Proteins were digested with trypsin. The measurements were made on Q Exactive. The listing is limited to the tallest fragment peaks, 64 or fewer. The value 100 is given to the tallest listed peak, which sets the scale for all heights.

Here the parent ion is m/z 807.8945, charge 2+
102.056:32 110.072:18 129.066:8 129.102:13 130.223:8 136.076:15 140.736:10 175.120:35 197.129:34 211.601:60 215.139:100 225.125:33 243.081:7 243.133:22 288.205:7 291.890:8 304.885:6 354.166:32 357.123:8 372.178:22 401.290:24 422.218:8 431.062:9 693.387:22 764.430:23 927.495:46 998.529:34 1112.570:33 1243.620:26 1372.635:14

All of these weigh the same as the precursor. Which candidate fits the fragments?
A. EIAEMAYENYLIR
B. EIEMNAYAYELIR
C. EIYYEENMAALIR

Candidate B.

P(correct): 0.99
Ions assigned: y1+ (175.120), y2+ (288.205), y3+ (401.290), y5+ (693.387), y6+ (764.430), y7+ (927.495), y8+ (998.529), y9+ (1112.570), y10+ (1243.620), y11+ (1372.635), b2+ (243.133), b3+ (372.178), b2-H2O+ (225.125), b3-H2O+ (354.166), a1+ (102.056), a2+ (215.139), imm Y (136.076)